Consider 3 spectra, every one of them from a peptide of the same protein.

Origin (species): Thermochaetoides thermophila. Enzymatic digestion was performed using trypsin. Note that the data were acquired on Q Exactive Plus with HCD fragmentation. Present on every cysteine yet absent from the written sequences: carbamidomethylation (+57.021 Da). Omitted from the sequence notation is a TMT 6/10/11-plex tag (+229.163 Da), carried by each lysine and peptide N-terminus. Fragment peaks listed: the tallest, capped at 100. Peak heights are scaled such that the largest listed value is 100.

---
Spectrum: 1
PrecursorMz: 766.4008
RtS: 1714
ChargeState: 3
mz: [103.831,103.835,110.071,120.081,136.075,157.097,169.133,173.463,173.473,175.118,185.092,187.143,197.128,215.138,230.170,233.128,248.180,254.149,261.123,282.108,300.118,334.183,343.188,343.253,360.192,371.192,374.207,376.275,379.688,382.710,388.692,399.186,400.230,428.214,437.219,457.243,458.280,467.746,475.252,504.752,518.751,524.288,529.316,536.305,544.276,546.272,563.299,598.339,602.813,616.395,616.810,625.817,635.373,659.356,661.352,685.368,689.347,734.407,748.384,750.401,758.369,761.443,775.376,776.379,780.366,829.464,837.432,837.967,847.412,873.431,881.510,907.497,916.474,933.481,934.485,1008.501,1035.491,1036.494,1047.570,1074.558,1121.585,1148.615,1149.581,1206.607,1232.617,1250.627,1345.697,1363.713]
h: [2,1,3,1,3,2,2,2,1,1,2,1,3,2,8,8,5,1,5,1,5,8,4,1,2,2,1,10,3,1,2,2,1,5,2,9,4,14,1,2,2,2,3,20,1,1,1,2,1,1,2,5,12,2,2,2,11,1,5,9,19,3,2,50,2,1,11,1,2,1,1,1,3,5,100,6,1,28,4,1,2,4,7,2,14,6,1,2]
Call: LDACSPYLTLPSDVCK
ID confidence: very strong
Peak assignments: 136.075 Y immonium, 157.097 int(SP-CO), 185.092 int(SP), 187.143 int(LT-CO), 197.128 int(LT-H2O), 215.138 int(LT), 230.170 intact tag, 233.128 int(PY-CO), 261.123 int(PY), 282.108 int(PSD-H2O), 300.118 int(PSD), 343.253 b1, 374.207 int(PYL), 376.275 y1, 399.186 int(PSDV), 458.280 b2, 467.746 y6++, 475.252 int(PYLT), 524.288 y7++, 529.316 b3, 536.305 y2, 635.373 y3, 661.352 a4, 689.347 b4, 748.384 a5, 750.401 y4, 758.369 b5-H2O, 776.379 b5, 837.432 y5, 873.431 b6, 916.474 y6-H2O, 934.485 y6, 1008.501 a7, 1036.494 b7, 1047.570 y7, 1121.585 a8, 1148.615 y8, 1149.581 b8, 1232.617 b9-H2O, 1250.627 b9, 1345.697 b10-H2O, 1363.713 b10

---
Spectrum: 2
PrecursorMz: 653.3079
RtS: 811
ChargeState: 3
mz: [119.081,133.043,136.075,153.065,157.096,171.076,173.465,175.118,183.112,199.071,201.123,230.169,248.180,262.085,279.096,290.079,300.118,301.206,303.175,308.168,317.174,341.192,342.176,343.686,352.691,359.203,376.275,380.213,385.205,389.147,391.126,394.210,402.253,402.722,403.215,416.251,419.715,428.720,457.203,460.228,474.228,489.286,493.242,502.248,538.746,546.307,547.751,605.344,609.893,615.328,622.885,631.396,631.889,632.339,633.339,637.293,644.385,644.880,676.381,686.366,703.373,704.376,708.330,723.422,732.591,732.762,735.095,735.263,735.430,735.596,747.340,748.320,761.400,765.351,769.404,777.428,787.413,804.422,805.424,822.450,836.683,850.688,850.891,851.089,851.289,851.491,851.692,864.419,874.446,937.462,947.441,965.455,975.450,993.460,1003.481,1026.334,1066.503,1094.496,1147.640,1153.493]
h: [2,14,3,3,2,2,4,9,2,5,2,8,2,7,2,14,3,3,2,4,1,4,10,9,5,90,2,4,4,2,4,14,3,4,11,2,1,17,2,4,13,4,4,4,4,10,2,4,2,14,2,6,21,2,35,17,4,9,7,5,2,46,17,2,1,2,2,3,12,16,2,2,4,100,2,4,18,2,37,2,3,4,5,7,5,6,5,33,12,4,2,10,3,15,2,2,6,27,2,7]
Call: ATSGSATCEVGAYDPSR
ID confidence: very strong
Peak assignments: 133.043 C(cam) immonium, 136.075 Y immonium, 157.096 int(VG), 175.118 y1, 230.169 intact tag, 262.085 int(TC), 279.096 int(YD), 290.079 int(CE), 300.118 int(DPS), 301.206 b1, 341.192 y3-H2O, 342.176 y3-NH3, 359.203 y3, 389.147 int(CEV), 391.126 int(TCE), 402.253 b2, 457.203 y4-NH3, 474.228 y4, 489.286 b3, 546.307 b4, 605.344 a5, 615.328 b5-H2O, 633.339 b5, 637.293 y5, 676.381 a6, 686.366 b6-H2O, 704.376 b6, 708.330 y6, 747.340 y7-H2O, 748.320 y7-NH3, 765.351 y7, 777.428 a7, 787.413 b7-H2O, 805.424 b7, 864.419 y8, 937.462 a8, 947.441 b8-H2O, 965.455 b8, 975.450 y9-H2O, 993.460 y9, 1066.503 a9, 1094.496 b9, 1153.493 y10

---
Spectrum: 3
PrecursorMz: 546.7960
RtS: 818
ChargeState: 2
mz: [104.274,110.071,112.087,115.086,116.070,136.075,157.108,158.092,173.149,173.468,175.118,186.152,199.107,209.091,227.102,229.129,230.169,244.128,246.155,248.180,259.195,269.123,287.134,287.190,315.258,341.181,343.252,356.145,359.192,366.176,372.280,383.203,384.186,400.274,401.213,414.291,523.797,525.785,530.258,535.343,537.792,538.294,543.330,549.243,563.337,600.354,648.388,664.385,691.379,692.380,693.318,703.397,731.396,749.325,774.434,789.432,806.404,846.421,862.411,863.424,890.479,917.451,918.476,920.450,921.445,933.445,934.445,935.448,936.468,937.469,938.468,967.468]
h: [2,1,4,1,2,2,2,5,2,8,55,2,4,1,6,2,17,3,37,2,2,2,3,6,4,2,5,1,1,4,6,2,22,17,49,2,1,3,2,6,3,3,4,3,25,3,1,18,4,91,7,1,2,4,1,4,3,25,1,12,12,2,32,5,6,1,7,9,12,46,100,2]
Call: GLYEPER
ID confidence: very strong
Peak assignments: 112.087 R-NH3 immonium, 136.075 Y immonium, 157.108 y1-H2O, 158.092 y1-NH3, 175.118 y1, 199.107 int(EP-CO), 209.091 int(EP-H2O), 227.102 int(EP), 230.169 intact tag, 259.195 a1, 287.134 y2-NH3, 287.190 b1, 356.145 int(EPE), 372.280 a2, 383.203 y3-H2O, 384.186 y3-NH3, 400.274 b2, 401.213 y3, 530.258 y4, 535.343 a3, 537.792 prec-H2O++, 538.294 prec-H2O++ M+1, 563.337 b3, 664.385 a4, 692.380 b4, 693.318 y5, 789.432 b5, 806.404 y6, 890.479 a6, 918.476 b6
Probably co-isolated: IAEGMDAR/2 at m/z 546.29, with 246.155 y2, 414.291 b2, 543.330 b3, 549.243 y5, 600.354 b4, 731.396 b5, 749.325 y7, 846.421 b6, 917.451 b7

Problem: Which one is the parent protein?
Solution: Peptidase A1 domain-containing protein (CTHT_0021410, G0S3I8, Chaetomium thermophilum).

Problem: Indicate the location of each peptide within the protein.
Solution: ATSGSATCEVGAYDPSR (73-89), LDACSPYLTLPSDVCK (286-301), GLYEPER (469-475).

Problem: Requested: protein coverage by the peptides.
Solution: Of 529 residues, they cover 40 (8%).